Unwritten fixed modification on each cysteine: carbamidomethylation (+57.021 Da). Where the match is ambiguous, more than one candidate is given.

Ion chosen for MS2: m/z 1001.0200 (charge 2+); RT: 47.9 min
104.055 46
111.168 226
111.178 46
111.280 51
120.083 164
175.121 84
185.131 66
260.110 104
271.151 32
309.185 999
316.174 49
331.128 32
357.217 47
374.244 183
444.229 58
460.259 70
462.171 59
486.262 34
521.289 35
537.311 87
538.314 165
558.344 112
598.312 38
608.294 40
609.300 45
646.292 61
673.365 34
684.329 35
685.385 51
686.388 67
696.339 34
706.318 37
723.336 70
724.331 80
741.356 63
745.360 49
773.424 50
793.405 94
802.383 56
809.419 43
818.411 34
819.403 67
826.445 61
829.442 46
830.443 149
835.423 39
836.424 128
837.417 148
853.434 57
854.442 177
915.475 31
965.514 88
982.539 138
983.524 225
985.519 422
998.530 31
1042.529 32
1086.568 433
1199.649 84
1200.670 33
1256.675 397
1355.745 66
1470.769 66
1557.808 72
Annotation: 175.12 (y1 +R), 558.34 (y5), 673.37 (y6 +D), 985.52 (y9 +PTN), 1086.57 (y10 +T), 1199.65 (y11 +I), 1256.68 (y12 +G), 1355.75 (y13 +V), 1470.77 (y14 +D), 1557.81 (y15 +S), 965.51 (y18 2+ +LMQ), 185.13 (b2 +AL), 316.17 (b3 +M), 444.23 (b4 +Q), 646.29 (b6 +SD), 745.36 (b7 +V), 802.38 (b8 +G), 915.48 (b9 +I), 331.13 (QSD internal), 462.17 (MQSD internal), 104.06 (M immonium)
Proposed sequence: ALMQSDVGITPTNDGNVIR
Reliability: 0.99
PTMs: none; Chemical formula: C83H141N25O30S; Error: +12.9 ppm; Share of listed intensity explained: 35%; Cleavages seen: 13 of 18; Protein: Ribosome-recycling factor (frr, A0AAW9K1A7); Protein positions: 81-99; Order taken from the database: P11-N13, G15-I18

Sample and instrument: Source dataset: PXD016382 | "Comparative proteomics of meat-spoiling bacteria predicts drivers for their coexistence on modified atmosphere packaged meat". The digest was prepared with trypsin. Which instrument and fragmentation? Q Exactive HF-X and HCD.